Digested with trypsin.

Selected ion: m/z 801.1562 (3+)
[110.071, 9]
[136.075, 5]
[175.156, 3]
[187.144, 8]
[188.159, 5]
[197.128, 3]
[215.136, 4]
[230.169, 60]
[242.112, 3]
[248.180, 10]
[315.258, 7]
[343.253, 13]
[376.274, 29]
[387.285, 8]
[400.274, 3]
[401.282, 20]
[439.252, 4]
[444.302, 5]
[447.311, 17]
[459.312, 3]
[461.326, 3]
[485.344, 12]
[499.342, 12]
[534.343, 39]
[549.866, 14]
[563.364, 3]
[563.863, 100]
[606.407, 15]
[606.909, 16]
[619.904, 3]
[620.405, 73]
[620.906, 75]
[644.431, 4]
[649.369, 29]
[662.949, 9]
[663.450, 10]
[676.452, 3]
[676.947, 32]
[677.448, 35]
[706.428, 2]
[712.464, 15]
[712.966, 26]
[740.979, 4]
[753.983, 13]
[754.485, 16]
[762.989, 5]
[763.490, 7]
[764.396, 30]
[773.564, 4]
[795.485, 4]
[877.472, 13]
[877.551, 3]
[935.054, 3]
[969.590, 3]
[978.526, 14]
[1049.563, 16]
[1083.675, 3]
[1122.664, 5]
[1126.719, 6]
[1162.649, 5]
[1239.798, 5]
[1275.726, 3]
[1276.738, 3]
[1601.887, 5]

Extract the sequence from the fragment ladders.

Precursor at m/z 801.1562 and 3+, hence neutral mass 2400.447 Da.

y series, reading in from the C-terminus, initial value water plus a proton (19.018):
y1 376.274: +357.256 = K(+229.16)
y2 447.311: +71.037 = A
y3 534.343: +87.032 = S
y4 649.369: +115.026 = D
y5 764.396: +115.027 = D
y6 877.472: +113.076 = L/I
y7 978.526: +101.054 = T
y8 1049.563: +71.037 = A
y9 1162.649: +113.086 = L/I
y10 1275.726: +113.077 = L/I
From the last y ion to the intact peptide (MH+): 1125.73 = residues not identified by this step

b series, reading in from the N-terminus, initial value a proton (1.007):
b1 343.253: +342.246 = L/I with the terminal +229.16
b2 444.302: +101.049 = T
b? 1126.719: +682.417 = residues not identified by this step
b? 1239.798: +113.079 = L/I

These steps get as far as [+229.1629]-LT{682.417}LLATLDDSAK[+229.1629], leaving the gaps open. I and L are not distinguished.

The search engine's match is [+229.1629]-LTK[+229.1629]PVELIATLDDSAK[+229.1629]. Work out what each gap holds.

682.417 Da is K[+229.1629]PVE, whose residues add up to 682.422.
Whole peptide: calculated 2400.445 Da, measured 2400.447.

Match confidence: 0.99
Assignments: 376.274 (y1 +K[+229.1629]); 447.311 (y2 +A); 534.343 (y3 +S); 649.369 (y4 +D); 764.396 (y5 +D); 877.472 (y6 +L); 978.526 (y7 +T); 1049.563 (y8 +A); 1162.649 (y9 +I); 1275.726 (y10 +L); 343.253 (b1 +[+229.1629]-L); 444.302 (b2 +T); 401.282 (b3²⁺ +K[+229.1629]); 499.342 (b5²⁺ +PV); 1126.719 (b6 +E); 563.863 (b6²⁺); 1239.798 (b7 +L); 620.405 (b7²⁺); 676.947 (b8²⁺ +I); 712.464 (b9²⁺ +A); 762.989 (b10²⁺ +T); 753.983 (b10-H2O²⁺); 315.258 (a1); 773.564 (a3); 187.144 (TL-CO internal); 197.128 (PV internal); 215.136 (TL internal); 439.252 (PVEL internal); 459.312 (TK[+229.1629] internal); 230.169 (intact tag); 620.906 (b7²⁺ isotope); 677.448 (b8²⁺ isotope); 712.966 (b9²⁺ isotope); 754.485 (b10-H2O²⁺ isotope); 763.490 (b10²⁺ isotope); 1276.738 (y10 isotope)